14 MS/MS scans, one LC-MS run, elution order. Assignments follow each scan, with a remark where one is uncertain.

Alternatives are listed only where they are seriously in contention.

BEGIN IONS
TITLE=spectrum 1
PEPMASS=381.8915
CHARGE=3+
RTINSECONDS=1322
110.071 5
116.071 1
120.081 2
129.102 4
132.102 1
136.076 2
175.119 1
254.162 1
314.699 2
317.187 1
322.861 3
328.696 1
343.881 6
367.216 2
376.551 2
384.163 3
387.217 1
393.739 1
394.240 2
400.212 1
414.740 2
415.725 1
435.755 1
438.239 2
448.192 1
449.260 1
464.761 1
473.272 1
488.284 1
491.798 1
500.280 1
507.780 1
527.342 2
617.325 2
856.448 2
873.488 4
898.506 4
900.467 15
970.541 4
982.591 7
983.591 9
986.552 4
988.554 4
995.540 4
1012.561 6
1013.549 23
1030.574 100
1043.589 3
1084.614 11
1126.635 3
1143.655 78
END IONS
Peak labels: y1 = 132.102; b5(2+) = 328.696; y6(2+) = 387.217; y4 = 488.284; b4 = 527.342; y5 = 617.325; b8-17 = 995.540; b8 = 1012.561; y8-17 = 1013.549; y8 = 1030.574; precursor = 1143.655
Suggested sequence: ITRREAERL
Confidence: 99%
Mods: none

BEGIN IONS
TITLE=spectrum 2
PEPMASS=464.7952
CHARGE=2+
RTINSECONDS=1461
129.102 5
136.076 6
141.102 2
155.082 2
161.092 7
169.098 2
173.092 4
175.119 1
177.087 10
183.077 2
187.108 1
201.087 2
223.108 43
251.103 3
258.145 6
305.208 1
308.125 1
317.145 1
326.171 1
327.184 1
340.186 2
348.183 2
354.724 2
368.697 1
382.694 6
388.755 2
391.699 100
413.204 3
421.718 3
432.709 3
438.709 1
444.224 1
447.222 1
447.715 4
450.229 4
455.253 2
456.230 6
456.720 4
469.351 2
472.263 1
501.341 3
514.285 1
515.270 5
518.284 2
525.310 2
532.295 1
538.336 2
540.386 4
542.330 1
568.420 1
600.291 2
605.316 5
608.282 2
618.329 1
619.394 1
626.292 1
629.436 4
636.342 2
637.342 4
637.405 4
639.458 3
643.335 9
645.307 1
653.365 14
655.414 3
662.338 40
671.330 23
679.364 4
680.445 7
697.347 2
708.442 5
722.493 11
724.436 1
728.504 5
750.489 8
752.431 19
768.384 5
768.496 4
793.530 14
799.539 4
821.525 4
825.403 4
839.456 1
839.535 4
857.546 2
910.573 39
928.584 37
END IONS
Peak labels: y2 = 161.092; a2 = 173.092; b2-18 = 183.077; b2 = 201.087; y5 = 501.341; b5-18 = 538.336; y6 = 629.436; b6-18 = 637.405; b6 = 655.414; y7 = 728.504; b7-18 = 750.489; b7 = 768.496; y8 = 799.539; b8-18 = 821.525; b8 = 839.535; precursor = 928.584
Suggested sequence: EAVKKVIAA
Confidence: 90%
Mods: none

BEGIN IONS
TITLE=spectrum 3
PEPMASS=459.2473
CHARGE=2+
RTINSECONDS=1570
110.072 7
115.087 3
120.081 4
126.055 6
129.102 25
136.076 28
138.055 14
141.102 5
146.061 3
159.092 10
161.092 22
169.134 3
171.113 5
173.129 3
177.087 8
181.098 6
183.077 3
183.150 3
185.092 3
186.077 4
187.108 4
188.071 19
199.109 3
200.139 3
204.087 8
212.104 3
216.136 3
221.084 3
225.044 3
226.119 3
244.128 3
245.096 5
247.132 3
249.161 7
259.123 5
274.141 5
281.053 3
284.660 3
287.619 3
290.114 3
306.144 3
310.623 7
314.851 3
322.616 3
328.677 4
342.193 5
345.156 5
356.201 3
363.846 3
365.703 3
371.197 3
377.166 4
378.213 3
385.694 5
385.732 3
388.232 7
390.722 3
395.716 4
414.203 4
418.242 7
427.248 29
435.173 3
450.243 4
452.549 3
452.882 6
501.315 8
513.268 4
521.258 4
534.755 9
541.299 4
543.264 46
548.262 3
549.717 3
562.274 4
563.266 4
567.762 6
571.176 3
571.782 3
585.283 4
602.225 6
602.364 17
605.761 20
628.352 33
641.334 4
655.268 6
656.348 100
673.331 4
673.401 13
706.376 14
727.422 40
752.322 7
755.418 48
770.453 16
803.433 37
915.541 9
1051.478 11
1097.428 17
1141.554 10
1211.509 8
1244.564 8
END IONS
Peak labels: y2 = 161.092; b2-64 = 181.098; b2 = 245.096; y8(2+) = 385.732; y4 = 388.232; precursor-64(2+) = 427.248; precursor-18(2+) = 450.243; y5 = 501.315; y6 = 602.364; y7 = 673.401; y8 = 770.453
Suggested sequence: M(ox)PATLARAA
Confidence: 90%
Mods: oxidation on M1

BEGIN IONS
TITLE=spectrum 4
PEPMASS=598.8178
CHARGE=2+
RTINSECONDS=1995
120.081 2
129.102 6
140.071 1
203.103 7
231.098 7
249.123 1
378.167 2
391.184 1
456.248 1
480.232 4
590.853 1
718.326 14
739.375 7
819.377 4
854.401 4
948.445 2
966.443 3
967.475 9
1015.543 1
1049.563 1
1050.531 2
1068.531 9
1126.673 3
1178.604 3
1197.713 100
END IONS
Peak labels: imm. F = 120.081; y2-18 = 249.123; y6 = 739.375; y7 = 854.401; y8 = 967.475; y9-18 = 1050.531; y9 = 1068.531
Suggested sequence: KTLDSQTRTF
Confidence: 90%
Mods: none

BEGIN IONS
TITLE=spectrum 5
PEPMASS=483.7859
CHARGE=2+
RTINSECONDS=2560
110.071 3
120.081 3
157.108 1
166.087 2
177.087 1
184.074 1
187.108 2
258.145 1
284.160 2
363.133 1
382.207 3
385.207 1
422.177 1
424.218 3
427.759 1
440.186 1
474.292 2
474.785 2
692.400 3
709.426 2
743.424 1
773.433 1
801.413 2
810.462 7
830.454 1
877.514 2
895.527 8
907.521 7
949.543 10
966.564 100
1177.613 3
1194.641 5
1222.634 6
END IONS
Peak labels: y3 = 258.145; precursor-18(2+) = 474.785; b5-17 = 692.400; b5 = 709.426; y7 = 810.462; b7 = 877.514; precursor = 966.564
Suggested sequence: RPWLRPAA
Confidence: 90%
Mods: none

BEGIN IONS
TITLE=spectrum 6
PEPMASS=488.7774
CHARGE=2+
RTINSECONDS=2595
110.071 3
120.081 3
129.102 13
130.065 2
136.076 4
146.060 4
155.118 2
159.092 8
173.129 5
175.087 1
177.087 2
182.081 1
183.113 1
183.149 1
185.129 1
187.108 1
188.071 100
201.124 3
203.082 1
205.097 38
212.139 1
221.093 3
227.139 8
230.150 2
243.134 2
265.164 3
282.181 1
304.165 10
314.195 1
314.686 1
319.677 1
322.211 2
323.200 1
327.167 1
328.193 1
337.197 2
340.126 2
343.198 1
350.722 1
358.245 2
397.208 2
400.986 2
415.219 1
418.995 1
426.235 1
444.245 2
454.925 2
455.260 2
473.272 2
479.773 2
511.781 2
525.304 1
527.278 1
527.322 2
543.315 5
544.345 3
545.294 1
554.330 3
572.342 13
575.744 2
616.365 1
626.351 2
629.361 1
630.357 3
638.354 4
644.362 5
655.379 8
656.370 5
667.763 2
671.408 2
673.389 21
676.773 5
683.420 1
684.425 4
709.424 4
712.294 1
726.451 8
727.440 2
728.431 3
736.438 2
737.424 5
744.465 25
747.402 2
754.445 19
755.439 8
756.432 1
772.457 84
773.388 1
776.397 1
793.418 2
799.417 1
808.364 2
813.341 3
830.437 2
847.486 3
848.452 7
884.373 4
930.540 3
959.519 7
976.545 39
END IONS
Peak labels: imm. W = 159.092; int. VT-28 = 173.129; int. VT-18 = 183.113; int. VT = 201.124; y1 = 205.097; b2-18 = 212.139; b2 = 230.150; y2 = 304.165; b6-18(2+) = 328.193; b6(2+) = 337.197; int. KDV = 343.198; b3 = 358.245; int. DVTV = 415.219; int. TKDV = 444.245; b4-18 = 455.260; b4 = 473.272; precursor-18(2+) = 479.773; a5 = 544.345; b5-18 = 554.330; b5 = 572.342; b6-18 = 655.379; b6 = 673.389; a7 = 744.465; y6 = 747.402; b7-18 = 754.445; b7 = 772.457; y7-18 = 830.437; y7 = 848.452; precursor = 976.545
Suggested sequence: KTKDVTVW
Confidence: 99%
Mods: none

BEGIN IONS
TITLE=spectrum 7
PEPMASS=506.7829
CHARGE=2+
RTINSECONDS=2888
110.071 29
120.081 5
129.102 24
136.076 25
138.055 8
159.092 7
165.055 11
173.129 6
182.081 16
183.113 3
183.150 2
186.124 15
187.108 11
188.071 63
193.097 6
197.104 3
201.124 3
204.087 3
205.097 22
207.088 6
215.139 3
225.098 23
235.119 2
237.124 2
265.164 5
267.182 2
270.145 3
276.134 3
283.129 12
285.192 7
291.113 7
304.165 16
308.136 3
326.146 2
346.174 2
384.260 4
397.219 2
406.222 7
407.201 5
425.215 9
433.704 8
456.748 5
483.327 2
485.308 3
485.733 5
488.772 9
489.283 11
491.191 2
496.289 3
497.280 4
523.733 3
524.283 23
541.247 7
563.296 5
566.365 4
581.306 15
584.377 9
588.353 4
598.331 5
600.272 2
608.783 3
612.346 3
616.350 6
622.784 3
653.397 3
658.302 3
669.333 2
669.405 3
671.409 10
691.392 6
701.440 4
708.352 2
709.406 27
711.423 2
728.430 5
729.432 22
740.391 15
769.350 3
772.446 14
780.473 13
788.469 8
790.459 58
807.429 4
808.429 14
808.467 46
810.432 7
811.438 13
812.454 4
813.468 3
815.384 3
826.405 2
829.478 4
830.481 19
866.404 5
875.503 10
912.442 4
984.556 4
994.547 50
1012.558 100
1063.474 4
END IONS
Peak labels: imm. H = 110.071; imm. W = 159.092; a2 = 197.104; y1 = 205.097; b2-18 = 207.088; b2 = 225.098; int. VGK = 285.192; y2 = 304.165; b3-18 = 308.136; b3 = 326.146; int. VVGK = 384.260; a4 = 397.219; b4-18 = 407.201; b4 = 425.215; y4 = 489.283; a5 = 496.289; b5 = 524.283; b6-18 = 563.296; b6 = 581.306; y5 = 588.353; b7-18 = 691.392; b7 = 709.406; a8 = 780.473; y7 = 788.469; b8-18 = 790.459; b8 = 808.467; y8 = 875.503; precursor = 1012.558
Suggested sequence: HSTVVGKVW
Confidence: 99%
Mods: none

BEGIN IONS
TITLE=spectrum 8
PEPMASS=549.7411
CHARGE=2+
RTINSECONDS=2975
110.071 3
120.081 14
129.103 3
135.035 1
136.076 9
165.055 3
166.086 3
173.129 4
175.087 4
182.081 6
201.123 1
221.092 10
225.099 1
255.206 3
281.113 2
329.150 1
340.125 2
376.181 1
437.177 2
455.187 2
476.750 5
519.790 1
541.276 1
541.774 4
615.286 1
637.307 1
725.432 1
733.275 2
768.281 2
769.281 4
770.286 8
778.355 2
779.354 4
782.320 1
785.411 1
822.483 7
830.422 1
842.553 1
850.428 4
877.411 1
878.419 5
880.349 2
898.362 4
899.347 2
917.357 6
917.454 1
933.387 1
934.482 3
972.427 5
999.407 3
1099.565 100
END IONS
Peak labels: imm. H = 110.071; imm. F = 120.081; imm. Y = 136.076; y1 = 166.086; a2 = 173.129; b2 = 201.123; y2 = 281.113; y7-18 = 880.349; y7 = 898.362; b8 = 933.387; y8 = 999.407
Suggested sequence: VTSEHTYDF
Confidence: 95%
Mods: none

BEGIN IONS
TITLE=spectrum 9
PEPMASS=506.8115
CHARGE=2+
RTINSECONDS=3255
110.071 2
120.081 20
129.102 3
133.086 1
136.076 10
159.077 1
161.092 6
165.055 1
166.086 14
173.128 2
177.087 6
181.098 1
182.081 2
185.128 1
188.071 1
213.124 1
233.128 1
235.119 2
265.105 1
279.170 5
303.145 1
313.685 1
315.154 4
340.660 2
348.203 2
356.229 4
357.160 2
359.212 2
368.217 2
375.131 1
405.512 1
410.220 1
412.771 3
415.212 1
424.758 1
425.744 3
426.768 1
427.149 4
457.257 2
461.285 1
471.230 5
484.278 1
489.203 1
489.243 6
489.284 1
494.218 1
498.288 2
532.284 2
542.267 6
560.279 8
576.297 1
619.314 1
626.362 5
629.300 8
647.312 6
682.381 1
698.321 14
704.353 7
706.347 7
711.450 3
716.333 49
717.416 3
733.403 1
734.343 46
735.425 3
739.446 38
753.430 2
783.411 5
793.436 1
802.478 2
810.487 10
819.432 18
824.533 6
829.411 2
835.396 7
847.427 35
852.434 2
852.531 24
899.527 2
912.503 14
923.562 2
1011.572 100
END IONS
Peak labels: y2 = 161.092; b6(2+) = 313.685; b8(2+) = 426.768; b6 = 626.362; a7 = 711.450; b7 = 739.446; y8 = 802.478; a8 = 824.533; b8 = 852.531; y9 = 899.527; b9 = 923.562
Suggested sequence: LPARTSIIAA
Confidence: 75%
Lower-ranked matches: LLDRQILAA [15%]
Different peptides fit this precursor.

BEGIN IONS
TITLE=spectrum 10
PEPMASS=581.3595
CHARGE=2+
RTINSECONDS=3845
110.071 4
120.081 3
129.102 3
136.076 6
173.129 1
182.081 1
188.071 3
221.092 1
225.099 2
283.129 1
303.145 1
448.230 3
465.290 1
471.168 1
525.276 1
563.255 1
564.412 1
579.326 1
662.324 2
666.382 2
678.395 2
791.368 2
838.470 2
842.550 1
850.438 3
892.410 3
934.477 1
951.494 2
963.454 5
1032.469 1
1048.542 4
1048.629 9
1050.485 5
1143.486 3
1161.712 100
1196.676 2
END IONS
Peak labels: imm. Y = 136.076; b2-17 = 303.145; b3 = 448.230; b7(2+) = 465.290; y7 = 842.550; precursor = 1161.712
Suggested sequence: YRQLLVRTL
Confidence: 90%
Mods: none

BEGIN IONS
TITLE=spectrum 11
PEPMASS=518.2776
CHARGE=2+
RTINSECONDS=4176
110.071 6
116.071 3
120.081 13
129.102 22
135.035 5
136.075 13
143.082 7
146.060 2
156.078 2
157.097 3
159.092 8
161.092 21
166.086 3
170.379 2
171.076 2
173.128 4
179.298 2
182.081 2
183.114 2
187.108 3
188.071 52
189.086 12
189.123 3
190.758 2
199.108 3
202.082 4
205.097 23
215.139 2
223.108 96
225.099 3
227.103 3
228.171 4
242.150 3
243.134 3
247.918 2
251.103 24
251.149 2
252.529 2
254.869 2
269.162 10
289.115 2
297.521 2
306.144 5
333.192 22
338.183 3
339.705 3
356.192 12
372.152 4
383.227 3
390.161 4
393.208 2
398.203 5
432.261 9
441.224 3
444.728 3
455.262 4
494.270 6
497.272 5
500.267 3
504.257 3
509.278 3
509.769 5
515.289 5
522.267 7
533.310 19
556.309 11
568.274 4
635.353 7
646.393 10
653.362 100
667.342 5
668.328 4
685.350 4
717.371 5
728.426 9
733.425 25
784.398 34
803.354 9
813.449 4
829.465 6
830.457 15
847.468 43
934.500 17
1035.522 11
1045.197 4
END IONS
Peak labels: imm. W = 159.092; a2 = 161.092; b2-18 = 171.076; b2 = 189.086; y1 = 205.097; int. SNS = 289.115; y2 = 333.192; b4-18 = 372.152; b4 = 390.161; y3 = 432.261; precursor-17(2+) = 509.769; y4 = 533.310; y5 = 646.393; b7-18 = 685.350; y6 = 733.425; b8-18 = 813.449; y7-18 = 829.465; y7 = 847.468; y8 = 934.500
Suggested sequence: TSNSLTVKW
Confidence: 99%
Mods: none
Likely also present: SYMPTVSHL (2+), giving b2 = 251.103; y2 = 269.162; y3 = 356.192; y4 = 455.262; y5 = 556.309; y6 = 653.362; y7 = 784.398

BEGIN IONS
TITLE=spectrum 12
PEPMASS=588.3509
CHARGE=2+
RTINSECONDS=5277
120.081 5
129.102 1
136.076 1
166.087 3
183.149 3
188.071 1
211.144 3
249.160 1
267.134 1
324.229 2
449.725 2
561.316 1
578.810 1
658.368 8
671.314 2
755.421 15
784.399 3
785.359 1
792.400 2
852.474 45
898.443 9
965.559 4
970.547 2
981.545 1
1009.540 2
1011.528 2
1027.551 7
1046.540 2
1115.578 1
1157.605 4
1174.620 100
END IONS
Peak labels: imm. F = 120.081; a2 = 183.149; b2 = 211.144; b3 = 324.229; y5 = 561.316; y6 = 658.368; y7 = 755.421; y8 = 852.474; y9 = 965.559
Suggested sequence: LPLPPPPFARA
Confidence: 99%
Mods: none
Likely also present: LYQHEINLF (2+), giving y1 = 166.087; b5 = 671.314; b6 = 784.399; b7 = 898.443; b8 = 1011.528

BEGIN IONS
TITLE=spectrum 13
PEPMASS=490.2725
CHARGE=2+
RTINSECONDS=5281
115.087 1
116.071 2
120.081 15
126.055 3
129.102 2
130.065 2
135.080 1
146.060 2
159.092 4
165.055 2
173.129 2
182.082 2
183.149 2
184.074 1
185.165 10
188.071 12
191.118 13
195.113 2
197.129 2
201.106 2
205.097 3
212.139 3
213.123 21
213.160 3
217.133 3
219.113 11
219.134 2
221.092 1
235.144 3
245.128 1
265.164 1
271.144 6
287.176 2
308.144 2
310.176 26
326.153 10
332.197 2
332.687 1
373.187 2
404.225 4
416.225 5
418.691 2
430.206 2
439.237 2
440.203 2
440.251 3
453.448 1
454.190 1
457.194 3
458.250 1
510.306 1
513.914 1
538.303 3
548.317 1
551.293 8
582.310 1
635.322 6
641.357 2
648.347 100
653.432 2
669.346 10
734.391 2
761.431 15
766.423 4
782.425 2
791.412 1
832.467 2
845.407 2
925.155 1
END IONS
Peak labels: imm. F = 120.081; a2 = 191.118; int. FG = 205.097; int. PF-28 = 217.133; b2 = 219.113; int. PF = 245.128; b3 = 332.197; y4 = 404.225; int. PFGR = 458.250; y5 = 551.293; y6 = 648.347; y7 = 761.431; y8 = 832.467
Suggested sequence: FALPFGRTA
Confidence: 99%
Mods: none

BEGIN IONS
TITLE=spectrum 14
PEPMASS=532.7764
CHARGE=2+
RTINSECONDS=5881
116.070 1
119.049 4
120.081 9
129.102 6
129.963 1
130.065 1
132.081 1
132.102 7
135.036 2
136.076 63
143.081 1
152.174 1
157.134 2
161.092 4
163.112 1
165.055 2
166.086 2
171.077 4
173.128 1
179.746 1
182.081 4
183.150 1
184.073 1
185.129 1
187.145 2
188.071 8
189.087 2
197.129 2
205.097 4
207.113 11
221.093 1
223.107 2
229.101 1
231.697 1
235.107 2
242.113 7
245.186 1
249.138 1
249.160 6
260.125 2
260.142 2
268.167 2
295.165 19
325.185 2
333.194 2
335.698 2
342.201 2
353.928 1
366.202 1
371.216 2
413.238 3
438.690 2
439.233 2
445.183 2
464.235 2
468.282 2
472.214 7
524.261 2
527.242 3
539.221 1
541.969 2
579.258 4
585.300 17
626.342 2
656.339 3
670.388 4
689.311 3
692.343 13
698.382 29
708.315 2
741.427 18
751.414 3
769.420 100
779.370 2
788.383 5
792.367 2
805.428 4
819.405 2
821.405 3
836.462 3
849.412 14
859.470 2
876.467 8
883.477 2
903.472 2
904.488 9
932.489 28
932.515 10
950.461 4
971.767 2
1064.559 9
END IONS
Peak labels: a2 = 161.092; b2-18 = 171.077; b2 = 189.087; y1 = 205.097; b3-18 = 242.113; b3 = 260.125; y2 = 333.194; y3 = 464.235; b5-18 = 468.282; precursor-17(2+) = 524.261; y4 = 579.258; y5 = 692.343; y6 = 805.428; y7 = 876.467
Suggested sequence: TSAILDMKW
Confidence: 90%
Mods: none

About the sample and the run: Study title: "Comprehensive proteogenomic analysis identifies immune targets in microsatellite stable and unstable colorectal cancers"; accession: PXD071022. In terms of species, the sample is from Homo sapiens. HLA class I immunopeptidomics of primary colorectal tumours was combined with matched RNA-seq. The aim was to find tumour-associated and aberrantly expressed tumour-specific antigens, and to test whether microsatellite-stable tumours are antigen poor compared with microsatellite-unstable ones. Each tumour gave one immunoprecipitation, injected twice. Sample details: material: primary tumor tissue (colon); clinical group: colorectal adenocarcinoma; extract: HLA class I peptides (W6/32 immunoprecipitation). The peptides under study were measured in the absence of a protease digestion step. Spectra were acquired on Orbitrap Ascend.